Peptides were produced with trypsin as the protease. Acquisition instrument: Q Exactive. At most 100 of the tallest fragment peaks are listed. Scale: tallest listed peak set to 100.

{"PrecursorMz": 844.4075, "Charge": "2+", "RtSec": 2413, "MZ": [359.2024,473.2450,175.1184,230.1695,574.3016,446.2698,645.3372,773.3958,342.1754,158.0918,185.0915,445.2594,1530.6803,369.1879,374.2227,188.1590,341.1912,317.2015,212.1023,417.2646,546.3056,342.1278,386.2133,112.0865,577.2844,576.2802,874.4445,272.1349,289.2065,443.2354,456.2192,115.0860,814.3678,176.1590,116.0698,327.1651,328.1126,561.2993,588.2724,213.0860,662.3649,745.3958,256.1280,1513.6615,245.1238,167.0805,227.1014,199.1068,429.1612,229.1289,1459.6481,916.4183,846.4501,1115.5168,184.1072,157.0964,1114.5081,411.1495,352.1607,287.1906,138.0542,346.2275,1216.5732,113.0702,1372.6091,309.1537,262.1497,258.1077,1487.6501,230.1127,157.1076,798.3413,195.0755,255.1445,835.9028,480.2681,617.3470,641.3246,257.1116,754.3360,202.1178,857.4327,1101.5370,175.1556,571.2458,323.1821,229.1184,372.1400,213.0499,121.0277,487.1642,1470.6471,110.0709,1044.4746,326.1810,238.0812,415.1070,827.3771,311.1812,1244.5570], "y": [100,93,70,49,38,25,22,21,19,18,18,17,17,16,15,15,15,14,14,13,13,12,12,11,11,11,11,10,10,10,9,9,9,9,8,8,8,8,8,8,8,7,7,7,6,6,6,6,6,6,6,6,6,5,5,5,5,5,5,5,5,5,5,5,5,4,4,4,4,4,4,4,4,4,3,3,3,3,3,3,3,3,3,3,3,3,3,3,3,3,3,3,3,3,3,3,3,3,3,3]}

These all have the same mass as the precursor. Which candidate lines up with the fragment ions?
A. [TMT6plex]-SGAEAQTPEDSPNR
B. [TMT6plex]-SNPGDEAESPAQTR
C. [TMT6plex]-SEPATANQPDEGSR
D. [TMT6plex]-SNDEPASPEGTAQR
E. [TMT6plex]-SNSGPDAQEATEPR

Answer: A
Matches (b and y ions) = 13 for A, 2 for B, 3 for C, 2 for D and 3 for E.

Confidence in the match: 99%
Peaks accounted for: 112.0865 is immonium R-NH3, 157.0964 is internal SP-CO, 157.1076 is y1-H2O, 158.0918 is y1-NH3, 167.0805 is internal SP-H2O, 175.1184 is y1, 184.1072 is internal PN-CO, 185.0915 is internal SP, 199.1068 is internal TP, 202.1178 is internal QT-CO, 212.1023 is internal PN, 227.1014 is internal PE, 230.1127 is internal QT, 230.1695 is intact tag, 258.1077 is internal GAE, 272.1349 is y2-NH3, 289.2065 is a1, 309.1537 is internal QTP-H2O, 317.2015 is b1, 327.1651 is internal QTP, 342.1278 is internal PED, 346.2275 is a2, 369.1879 is y3-NH3, 374.2227 is b2, 386.2133 is y3, 417.2646 is a3, 429.1612 is internal PEDS, 445.2594 is b3, 456.2192 is y4-NH3, 473.2450 is y4, 546.3056 is a4, 571.2458 is y5-NH3, 574.3016 is b4, 588.2724 is y5, 617.3470 is a5, 645.3372 is b5, 773.3958 is b6, 814.3678 is y7, 846.4501 is a7, 874.4445 is b7, 1114.5081 is y10, 1115.5168 is y10 M+1